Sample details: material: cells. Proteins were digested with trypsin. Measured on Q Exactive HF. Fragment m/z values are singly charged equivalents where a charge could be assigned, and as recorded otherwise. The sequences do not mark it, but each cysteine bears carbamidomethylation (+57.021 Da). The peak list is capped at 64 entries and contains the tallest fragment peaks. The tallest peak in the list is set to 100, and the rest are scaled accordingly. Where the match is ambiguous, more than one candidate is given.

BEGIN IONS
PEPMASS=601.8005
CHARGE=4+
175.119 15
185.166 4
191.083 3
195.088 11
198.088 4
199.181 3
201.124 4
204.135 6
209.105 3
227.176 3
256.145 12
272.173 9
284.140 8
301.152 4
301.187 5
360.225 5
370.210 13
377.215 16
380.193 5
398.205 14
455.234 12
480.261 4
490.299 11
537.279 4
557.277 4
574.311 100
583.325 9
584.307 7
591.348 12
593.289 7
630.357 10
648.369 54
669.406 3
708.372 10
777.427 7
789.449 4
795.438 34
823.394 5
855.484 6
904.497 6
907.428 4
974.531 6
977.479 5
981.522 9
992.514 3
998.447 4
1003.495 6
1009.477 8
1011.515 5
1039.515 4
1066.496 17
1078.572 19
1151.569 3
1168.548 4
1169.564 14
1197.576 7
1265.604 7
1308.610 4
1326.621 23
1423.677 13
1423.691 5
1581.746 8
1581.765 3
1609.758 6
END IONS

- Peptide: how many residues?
  22 residues.

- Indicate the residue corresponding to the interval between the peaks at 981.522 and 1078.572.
  Gap of 97.050 observed, consistent with residue mass 97.053 for proline (P).

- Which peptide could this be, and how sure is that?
  GTGIAHSIHEGHEPWFGTLTTR
Estimated confidence: firm, 99%

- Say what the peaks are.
  175.119 -> y1 | 377.215 -> y3 | 490.299 -> y4 | 591.348 -> y5 | 648.369 -> y6 | 795.438 -> y7 | 981.522 -> y8 | 1078.572 -> y9 | 537.279 -> b6 | 1003.495 -> b10 | 1197.576 -> b12 | 1326.621 -> b13 | 1423.677 -> b14 | 1609.758 -> b15 | 907.428 -> b17(2+) | 630.357 -> y6-18 | 777.427 -> y7-18 | 198.088 -> b3-18 | 1308.610 -> b13-18 | 1581.765 -> a15 | 195.088 -> GH internal | 201.124 -> SI internal | 209.105 -> AH internal | 256.145 -> PW-28 internal | 284.140 -> PW internal | 380.193 -> IHE internal

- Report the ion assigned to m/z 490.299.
  The ion observed at m/z 490.299 is y4. It represents the last 4 residues (LTTR), charge 1+.

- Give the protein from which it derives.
  Large ribosomal subunit assembly factor BipA (typA, A0ABY3Z130), residues 490 to 511.

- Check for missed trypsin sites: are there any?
  Missed cleavages: none.

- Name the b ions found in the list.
  b6, b10, b12, b13, b14, b15 and b17.